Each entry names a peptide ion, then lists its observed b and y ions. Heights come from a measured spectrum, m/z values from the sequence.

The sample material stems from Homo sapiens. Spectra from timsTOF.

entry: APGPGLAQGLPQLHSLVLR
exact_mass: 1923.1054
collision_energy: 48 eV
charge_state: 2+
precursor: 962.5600
peak_mz: [288.2030,387.2714,493.2769,500.3555,564.3140,587.3875,692.3726,724.4464,749.3940,862.4781,965.5891,1062.6418,1232.7473,1360.8059,1431.8430]
rel: [79.0,37.9,61.0,76.9,68.4,61.0,66.3,51.6,29.5,100.0,9.5,20.0,28.4,10.5,23.2]
annotation: ["y2","y3","b6","y4","b7","y5","b8","y6","b9","b10","y8","y9","y11","y12","y13"]

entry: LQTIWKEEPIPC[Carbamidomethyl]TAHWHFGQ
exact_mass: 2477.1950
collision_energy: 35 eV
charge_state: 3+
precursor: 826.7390
peak_mz: [242.1499,343.1976,351.1663,441.7039,456.2816,488.2252,492.2278,514.7742,563.3006,572.2431,620.7695,674.3045,725.8379,811.3635,882.4006,918.9279,995.9958,1011.9676,1028.5411,1064.5253,1068.5096,1119.0334,1138.0594,1143.4789,1183.0627,1238.6780,1240.5316]
rel: [49.0,28.4,34.8,47.6,45.1,23.5,42.2,39.2,78.4,42.2,88.2,44.1,100.0,4.9,19.1,39.7,36.3,41.2,22.5,33.8,37.7,57.4,14.7,23.0,15.2,28.4,48.5]
annotation: ["b2","b3","y3","y7²⁺","b4","y4","y8²⁺","b8²⁺","b9²⁺","y9²⁺","y10²⁺","y5","y12²⁺","y6","y7","y15²⁺","b16²⁺","y16²⁺","b8","b17²⁺","y17²⁺","y18²⁺","b18²⁺","y9","y19²⁺","b10","y10"]

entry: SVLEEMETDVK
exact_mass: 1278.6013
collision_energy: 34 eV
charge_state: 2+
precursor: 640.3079
peak_mz: [361.2082,591.2985,722.3389,851.3815,980.4241,1093.5082]
rel: [51.6,71.1,92.8,9.3,100.0,62.9]
annotation: ["y3","y5","y6","y7","y8","y9"]

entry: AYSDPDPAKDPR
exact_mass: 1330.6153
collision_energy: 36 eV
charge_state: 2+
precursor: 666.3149
peak_mz: [272.1717,322.1397,515.2936,649.2464,683.3835,798.4105,817.3363,895.4632,1060.4581,1097.5222]
rel: [40.6,51.0,49.7,35.0,83.9,41.3,9.1,100.0,39.9,64.4]
annotation: ["y2","b3","y4","b6","y6","y7","b8","y8","b10","y10"]

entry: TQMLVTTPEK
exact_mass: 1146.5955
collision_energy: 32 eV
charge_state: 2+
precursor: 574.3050
peak_mz: [361.1540,373.2082,474.2381,474.2558,575.3035,674.3542,674.3719,787.4560,918.4965,1046.5551]
rel: [54.2,43.5,40.5,76.3,100.0,56.5,40.5,8.4,38.9,41.2]
annotation: ["b3","y3","b4","y4","y5","b6","y6","y7","y8","y9"]

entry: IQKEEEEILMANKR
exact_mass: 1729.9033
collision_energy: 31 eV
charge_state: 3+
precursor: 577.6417
peak_mz: [303.2139,310.1709,366.7129,417.2568,443.7113,488.2939,552.2975,616.8188,619.3344,622.3156,628.3301,681.3401,732.4185,745.3876,757.3727,809.4169,845.5026,886.4153,974.5452,999.4993]
rel: [42.9,28.0,47.1,19.5,33.7,61.7,31.8,50.6,100.0,6.9,34.9,24.9,77.0,54.4,27.6,66.7,24.9,28.3,20.3,28.7]
annotation: ["y2","y5²⁺","y6²⁺","y3","b7²⁺","y4","y9²⁺","y10²⁺","y5","b10²⁺","b5","y11²⁺","y6","y12²⁺","b6","y13²⁺","y7","b7","y8","b8"]

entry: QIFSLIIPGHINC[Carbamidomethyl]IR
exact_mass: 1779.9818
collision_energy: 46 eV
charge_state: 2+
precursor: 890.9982
peak_mz: [242.1499,389.2183,476.2504,562.2766,589.3344,675.3607,702.4185,812.4196,815.5026,869.4410,966.4938,1079.5779,1192.6619,1219.7197,1305.7460,1392.7781]
rel: [42.1,40.4,44.7,13.2,27.2,16.2,35.1,65.8,18.0,15.4,100.0,20.6,18.9,28.5,31.6,3.9]
annotation: ["b2","b3","b4","y4","b5","y5","b6","y6","b7","y7","y8","y9","y10","b11","y11","y12"]

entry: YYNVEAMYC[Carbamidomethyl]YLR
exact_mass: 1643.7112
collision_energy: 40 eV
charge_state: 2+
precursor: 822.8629
peak_mz: [288.2030,327.1339,441.1768,540.2453,611.2970,774.3604,905.4008,976.4379,1105.4805,1204.5490,1318.5918]
rel: [5.8,57.2,24.3,41.6,32.4,20.2,16.8,100.0,49.1,18.5,36.4]
annotation: ["y2","b2","b3","b4","y4","y5","y6","y7","y8","y9","y10"]

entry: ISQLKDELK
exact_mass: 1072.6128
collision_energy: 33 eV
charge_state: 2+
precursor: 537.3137
peak_mz: [260.1969,329.1819,389.2395,504.2664,632.3614,685.3879,745.4454,814.4305,873.5040,927.5146,960.5360]
rel: [19.5,26.0,30.8,28.1,20.9,28.8,100.0,27.7,32.5,28.8,21.6]
annotation: ["y2","b3","y3","y4","y5","b6","y6","b7","y7","b8","y8"]

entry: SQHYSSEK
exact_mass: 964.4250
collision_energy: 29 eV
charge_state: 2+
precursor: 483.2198
peak_mz: [353.1568,363.1874,450.2195,516.2202,603.2521,613.2828,750.3417,819.3268]
rel: [87.3,49.1,79.6,35.6,48.3,100.0,56.8,61.9]
annotation: ["b3","y3","y4","b4","b5","y5","y6","b7"]

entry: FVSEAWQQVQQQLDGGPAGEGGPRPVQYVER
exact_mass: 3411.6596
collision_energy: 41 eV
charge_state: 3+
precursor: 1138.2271
peak_mz: [334.1761,463.2187,572.3171,629.3386,693.8599,720.3351,834.9263,848.3937,976.4523,977.4925,1075.5208,1105.5510,1169.5803,1219.1146,1283.1438,1347.1731]
rel: [54.6,52.9,63.9,97.5,52.9,24.4,100.0,33.6,43.7,50.4,38.6,57.1,46.2,47.1,42.0,17.7]
annotation: ["b3","b4","y9²⁺","y11²⁺","y12²⁺","b6","y16²⁺","b7","b8","y19²⁺","b9","y21²⁺","y22²⁺","y23²⁺","y24²⁺","y25²⁺"]